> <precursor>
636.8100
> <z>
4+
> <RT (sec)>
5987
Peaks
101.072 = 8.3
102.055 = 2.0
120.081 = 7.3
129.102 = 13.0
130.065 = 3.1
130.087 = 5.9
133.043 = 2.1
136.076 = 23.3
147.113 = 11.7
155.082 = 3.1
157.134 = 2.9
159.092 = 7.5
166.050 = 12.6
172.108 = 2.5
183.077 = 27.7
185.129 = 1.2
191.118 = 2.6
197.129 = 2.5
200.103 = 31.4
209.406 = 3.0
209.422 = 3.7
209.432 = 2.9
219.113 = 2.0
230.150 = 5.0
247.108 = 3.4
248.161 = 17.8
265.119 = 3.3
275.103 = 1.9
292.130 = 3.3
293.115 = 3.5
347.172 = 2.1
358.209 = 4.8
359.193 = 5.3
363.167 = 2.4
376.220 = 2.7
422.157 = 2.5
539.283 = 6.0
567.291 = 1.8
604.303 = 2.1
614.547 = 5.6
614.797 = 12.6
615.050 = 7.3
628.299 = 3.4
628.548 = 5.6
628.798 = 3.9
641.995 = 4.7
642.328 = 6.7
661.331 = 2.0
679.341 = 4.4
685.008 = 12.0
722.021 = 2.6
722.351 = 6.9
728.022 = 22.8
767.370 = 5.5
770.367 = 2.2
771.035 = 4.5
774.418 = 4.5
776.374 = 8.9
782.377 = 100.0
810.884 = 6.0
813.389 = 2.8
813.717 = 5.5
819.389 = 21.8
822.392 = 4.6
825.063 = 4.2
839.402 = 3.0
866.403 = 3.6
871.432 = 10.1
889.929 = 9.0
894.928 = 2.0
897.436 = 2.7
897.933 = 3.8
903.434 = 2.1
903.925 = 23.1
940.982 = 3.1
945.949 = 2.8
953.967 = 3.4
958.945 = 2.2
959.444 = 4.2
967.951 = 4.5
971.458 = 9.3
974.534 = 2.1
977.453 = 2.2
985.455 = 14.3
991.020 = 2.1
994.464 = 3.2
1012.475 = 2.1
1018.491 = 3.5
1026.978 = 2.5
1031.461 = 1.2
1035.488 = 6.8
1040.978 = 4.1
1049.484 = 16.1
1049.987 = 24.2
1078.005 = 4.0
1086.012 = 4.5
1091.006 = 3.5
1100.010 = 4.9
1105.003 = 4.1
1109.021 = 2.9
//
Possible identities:
#1 AQYEEIAQRSRAEAESWYQTK | almost certain
Calculated mass: 2543.2041 Da
Precursor error: +2.7 ppm
Intensity explained: 51%
Precursor neutral mass: 2543.211 Da
Residues the ladder does not order: A7-E13, A14-W17
What each peak is:
ion	m/z
y1	147.113
y2	248.161
y3	376.220
y4	539.283
y8	1012.475
y15+++	604.303
y16+++	641.995
y17+++	685.008
y18+++	728.022
y19+++	782.377
y20+++	825.063
b2	200.103
b3	363.167
y1-H2O	129.102
y1-NH3	130.087
y2-H2O	230.150
y3-H2O	358.209
y3-NH3	359.193
y8-H2O	994.464
y15-NH3++	897.436
y16-NH3++	953.967
y17-NH3++	1018.491
b2-NH3	183.077
a2	172.108
int IA-CO	157.134
int IA	185.129
int YE-CO	265.119
int YE-H2O	275.103
int QY	292.130
int YE	293.115
int YEE	422.157
imm(Q)	101.072
imm(E)	102.055
imm(Y)	136.076
imm(W)	159.092
y16+++ M+1	642.328
y15-NH3++ M+1	897.933

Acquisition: The sample was obtained from Homo sapiens. Recorded for this sample: material: stimulated saliva; extract: LysC and trypsin digest; method: nano-LC C18 reversed phase, Q Exactive HF, top12 DDA HCD. Digested with trypsin. Tandem mass spectra were obtained by HCD.